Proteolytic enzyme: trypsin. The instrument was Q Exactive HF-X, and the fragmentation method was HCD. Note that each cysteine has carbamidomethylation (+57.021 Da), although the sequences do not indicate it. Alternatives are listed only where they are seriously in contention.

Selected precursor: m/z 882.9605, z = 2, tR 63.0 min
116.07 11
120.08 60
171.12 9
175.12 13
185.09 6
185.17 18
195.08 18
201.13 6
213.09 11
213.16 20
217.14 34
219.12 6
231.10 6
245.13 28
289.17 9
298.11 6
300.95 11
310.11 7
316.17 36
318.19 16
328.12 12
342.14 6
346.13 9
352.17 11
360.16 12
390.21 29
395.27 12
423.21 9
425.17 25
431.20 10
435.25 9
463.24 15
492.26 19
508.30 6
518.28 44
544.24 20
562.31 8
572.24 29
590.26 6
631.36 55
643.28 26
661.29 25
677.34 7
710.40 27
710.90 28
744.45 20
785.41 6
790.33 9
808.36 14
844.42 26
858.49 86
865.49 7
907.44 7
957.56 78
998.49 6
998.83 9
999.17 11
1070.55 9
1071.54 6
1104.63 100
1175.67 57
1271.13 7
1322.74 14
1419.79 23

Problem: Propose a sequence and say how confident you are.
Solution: {"ETDPFAFVNILQTNR": "99%"}

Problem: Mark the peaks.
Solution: 120.08 Imm-F, 175.12 y1, 213.09 b2-H2O, 217.14 int(PF-CO), 219.12 int(FA), 231.10 b2, 245.13 int(PF), 289.17 y2, 316.17 int(PFA), 318.19 int(AFV), 328.12 b3-H2O, 346.13 b3, 360.16 int(DPF), 390.21 y3, 425.17 b4-H2O, 431.20 int(DPFA), 463.24 int(PFAF), 518.28 y4, 562.31 int(PFAFV), 572.24 b5-H2O, 590.26 b5, 631.36 y5, 643.28 b6-H2O, 661.29 b6, 710.40 y12^2, 710.90 y12^2 isotope, 744.45 y6, 808.36 b7, 858.49 y7, 907.44 b8, 957.56 y8, 1104.63 y9, 1175.67 y10, 1322.74 y11, 1419.79 y12

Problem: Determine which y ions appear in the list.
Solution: y1, y2, y3, y4, y5, y6, y7, y8, y9, y10, y11 and y12.

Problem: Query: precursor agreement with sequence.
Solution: +12.6 ppm, based on a calculated m/z of 882.9494.

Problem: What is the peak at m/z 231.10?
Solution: Ion: b2. m/z: 231.10. Corresponds to the first 2 residues (ET), charge 1+.

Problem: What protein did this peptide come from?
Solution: YitT family protein (RAK27_17350, A0AAW9K8A4, Carnobacterium maltaromaticum), residues 266 to 280.